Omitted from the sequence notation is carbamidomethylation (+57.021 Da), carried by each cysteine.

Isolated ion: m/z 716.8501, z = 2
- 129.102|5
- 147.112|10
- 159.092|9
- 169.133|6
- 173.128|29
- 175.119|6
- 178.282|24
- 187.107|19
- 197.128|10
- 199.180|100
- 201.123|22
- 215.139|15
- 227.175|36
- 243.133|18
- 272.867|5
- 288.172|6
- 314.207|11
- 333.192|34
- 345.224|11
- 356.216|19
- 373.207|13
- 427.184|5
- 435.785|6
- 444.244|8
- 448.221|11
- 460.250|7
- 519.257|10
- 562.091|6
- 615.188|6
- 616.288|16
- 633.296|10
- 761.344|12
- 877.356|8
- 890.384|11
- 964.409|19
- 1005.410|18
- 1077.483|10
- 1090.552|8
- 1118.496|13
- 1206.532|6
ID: LIELSDENADWK (confidence 0.99)
Precursor mass error: -1.8 ppm
Share of listed intensity explained: 62%
Bond coverage: 9 of 11
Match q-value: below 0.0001
Species: Homo sapiens
Peptide ends: one end was not made by the enzyme
Order not shown by the fragments: D6-E7
Annotation: 129.102 is y1-H2O; 147.112 is y1; 159.092 is imm W; 173.128 is internal-LS-CO; 199.180 is a2; 201.123 is internal-LS; 215.139 is internal-IE-CO; 227.175 is b2; 243.133 is internal-IE; 333.192 is y2; 356.216 is b3; 448.221 is y3; 519.257 is y4; 633.296 is y5; 877.356 is y7; 964.409 is y8; 1077.483 is y9; 1206.532 is y10

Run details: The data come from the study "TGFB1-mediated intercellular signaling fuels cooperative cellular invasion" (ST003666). Sample: Homo sapiens. Experimental condition: material: conditioned medium; strain: follower subpopulation. The protease used was trypsin. The measurements used Thermo Orbitrap Fusion Lumos Tribrid as the mass spectrometer and HCD for fragmentation.